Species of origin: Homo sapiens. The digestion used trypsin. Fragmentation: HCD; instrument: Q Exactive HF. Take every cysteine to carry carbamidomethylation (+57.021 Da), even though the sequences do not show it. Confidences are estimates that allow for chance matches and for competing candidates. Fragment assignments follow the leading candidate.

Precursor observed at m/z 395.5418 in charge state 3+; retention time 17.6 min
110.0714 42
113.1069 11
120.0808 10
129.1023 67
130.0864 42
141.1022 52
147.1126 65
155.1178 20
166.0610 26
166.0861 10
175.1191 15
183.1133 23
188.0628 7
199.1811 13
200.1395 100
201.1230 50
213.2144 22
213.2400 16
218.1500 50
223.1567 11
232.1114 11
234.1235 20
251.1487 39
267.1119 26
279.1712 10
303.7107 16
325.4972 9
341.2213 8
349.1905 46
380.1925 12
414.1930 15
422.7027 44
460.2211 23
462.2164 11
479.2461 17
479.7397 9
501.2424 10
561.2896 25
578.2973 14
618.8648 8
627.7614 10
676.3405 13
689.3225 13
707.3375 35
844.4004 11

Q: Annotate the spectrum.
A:
- y(1) +K, 147.1126
- y(2) +A, 218.1500
- y(3) +M, 349.1905
- y(5) +TQ, 578.2973
- y(6) +E, 707.3375
- y(7) +H, 844.4004
- y(7)^2+, 422.7027
- y(8)^2+ +I, 479.2461
- b(3) +NII, 341.2213
- y(1)-18, 129.1023
- y(1)-17, 130.0864
- y(2)-17, 201.1230
- y(4)-17, 460.2211
- y(6)-18, 689.3225
- y(7)-17^2+, 414.1930
- a(2), 200.1395
- int IH-28, 223.1567
- int IH, 251.1487
- int IHE, 380.1925
- immonium H, 110.0714

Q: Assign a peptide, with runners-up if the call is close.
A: NIIHETQMAK - firm

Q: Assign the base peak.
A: The m/z 200.1395 peak is a(2), meaning the first 2 residues (NI), charge 1+, minus CO.